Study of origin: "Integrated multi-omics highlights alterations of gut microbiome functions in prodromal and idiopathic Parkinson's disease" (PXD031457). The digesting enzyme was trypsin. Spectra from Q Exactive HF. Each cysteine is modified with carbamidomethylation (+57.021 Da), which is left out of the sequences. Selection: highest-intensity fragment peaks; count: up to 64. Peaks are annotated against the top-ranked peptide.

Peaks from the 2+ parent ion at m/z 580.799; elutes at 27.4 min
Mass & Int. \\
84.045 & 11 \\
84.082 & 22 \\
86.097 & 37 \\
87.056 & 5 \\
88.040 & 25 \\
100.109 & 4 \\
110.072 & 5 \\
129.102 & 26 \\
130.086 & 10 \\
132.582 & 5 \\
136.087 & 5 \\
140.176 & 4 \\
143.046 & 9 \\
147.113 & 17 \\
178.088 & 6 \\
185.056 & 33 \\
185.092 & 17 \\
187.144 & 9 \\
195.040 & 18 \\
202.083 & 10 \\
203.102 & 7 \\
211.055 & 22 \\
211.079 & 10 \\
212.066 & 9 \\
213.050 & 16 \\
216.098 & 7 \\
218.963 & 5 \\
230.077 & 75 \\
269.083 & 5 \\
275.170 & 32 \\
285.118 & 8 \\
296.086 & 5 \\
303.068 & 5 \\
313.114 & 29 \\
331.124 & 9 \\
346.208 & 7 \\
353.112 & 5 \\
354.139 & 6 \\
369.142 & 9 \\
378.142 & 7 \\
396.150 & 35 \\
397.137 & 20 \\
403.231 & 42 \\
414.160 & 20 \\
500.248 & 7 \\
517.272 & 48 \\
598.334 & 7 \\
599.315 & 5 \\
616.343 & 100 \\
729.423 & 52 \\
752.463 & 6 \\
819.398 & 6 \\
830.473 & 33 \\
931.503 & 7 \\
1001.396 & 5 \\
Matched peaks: 147.113: y1+ | 275.170: y3+ | 346.208: y4+ | 403.231: y5+ | 517.272: y6+ | 616.343: y7+ | 729.423: y8+ | 830.473: y9+ | 230.077: b2+ | 331.124: b3+ | 129.102: y1-H2O+ | 130.086: y1-NH3+ | 500.248: y6-NH3+ | 599.315: y7-NH3+ | 212.066: b2-H2O+ | 213.050: b2-NH3+ | 313.114: b3-H2O+ | 414.160: b4-H2O+ | 88.040: a1+ | 202.083: a2+ | 185.092: int(TT-H2O) | 203.102: int(TT) | 216.098: int(NT) | 84.082: Imm-K-NH3 | 86.097: Imm-L/I | 87.056: Imm-N
Suggested sequence: DNTTIVNGAGAK - high, 99%
Mods: none; Bonds covered: 9 of 11; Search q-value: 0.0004; Order not shown by the fragments: D1-N2, G10-A11